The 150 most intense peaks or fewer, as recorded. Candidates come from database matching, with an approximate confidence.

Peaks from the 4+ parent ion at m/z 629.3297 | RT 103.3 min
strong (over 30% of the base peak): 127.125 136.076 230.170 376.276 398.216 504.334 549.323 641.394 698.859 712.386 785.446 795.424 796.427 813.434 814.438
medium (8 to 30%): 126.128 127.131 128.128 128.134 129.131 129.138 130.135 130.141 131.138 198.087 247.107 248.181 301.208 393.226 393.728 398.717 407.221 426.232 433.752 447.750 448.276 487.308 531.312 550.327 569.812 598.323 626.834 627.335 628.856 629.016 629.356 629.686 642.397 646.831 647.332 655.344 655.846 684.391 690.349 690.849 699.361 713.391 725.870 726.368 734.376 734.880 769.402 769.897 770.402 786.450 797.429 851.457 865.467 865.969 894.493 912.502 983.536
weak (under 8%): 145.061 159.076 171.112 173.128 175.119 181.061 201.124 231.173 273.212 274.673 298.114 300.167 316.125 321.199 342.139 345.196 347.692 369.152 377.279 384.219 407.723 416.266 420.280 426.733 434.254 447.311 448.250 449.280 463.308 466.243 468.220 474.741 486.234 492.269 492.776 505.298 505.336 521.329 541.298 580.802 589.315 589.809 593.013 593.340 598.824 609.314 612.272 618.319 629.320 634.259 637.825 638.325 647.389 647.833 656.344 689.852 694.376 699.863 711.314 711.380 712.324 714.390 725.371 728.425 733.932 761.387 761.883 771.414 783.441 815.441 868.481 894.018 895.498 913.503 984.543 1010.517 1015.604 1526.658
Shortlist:
- (tmt)-AFTYTVAASGGGGVNM(ox)GSHQK(tmt), 90%
Chemical formula: C103[13C]8H174N28[15N]2O34S
Calculated mass: 2513.2739 Da
Error: +6.3 ppm
Backbone bonds with an ion: 12 of 20
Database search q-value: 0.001
Source protein: Gamma-adducin (ADD3, Q9UEY8)
Organism: Homo sapiens
Measured neutral mass: 2513.290 Da
Residues the ladder does not order: A8-M16
Annotation: 126.128 reporter ion, 127.125 reporter ion, 127.131 reporter ion, 128.128 reporter ion, 128.134 reporter ion, 129.131 reporter ion, 129.138 reporter ion, 130.135 reporter ion, 130.141 reporter ion, 131.138 reporter ion, 136.076 Y immonium, 145.061 internal SG, 159.076 internal AS, 171.112 internal VA, 173.128 internal TV-28, 201.124 internal TV, 230.170 cleaved tag, 231.173 cleaved tag 13C, 273.212 a1, 301.208 b1, 321.199 y3^2, 376.276 y1, 377.279 y1 13C, 384.219 y5-18^2, 393.226 y5^2, 393.728 y5^2 13C, 420.280 a2, 448.276 b2, 449.280 b2 13C, 487.308 y2-17, 504.334 y2, 505.336 y2 13C, 521.329 a3, 531.312 b3-18, 549.323 b3, 550.327 b3 13C, 641.394 y3, 642.397 y3 13C, 684.391 a4, 694.376 b4-18, 712.386 b4, 713.391 b4 13C, 714.390 b4 13C2, 728.425 y4, 785.446 y5, 786.450 y5 13C, 795.424 b5-18, 796.427 b5-18 13C, 797.429 b5-18 13C2, 813.434 b5, 814.438 b5 13C, 815.441 b5 13C2, 868.481 y6-64, 894.493 b6-18, 895.498 b6-18 13C, 912.502 b6, 913.503 b6 13C, 983.536 b7, 984.543 b7 13C

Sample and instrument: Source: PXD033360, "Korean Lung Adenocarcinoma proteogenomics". The sample material stems from Homo sapiens. Sample conditions: material: lung tissue; clinical group: never-smoker lung adenocarcinoma without EGFR or ALK alteration; extract: tryptic peptides, high-pH reversed-phase fraction, global proteome; fraction: 19. enzyme=trypsin. Spectra from Q Exactive, fragmentation method HCD.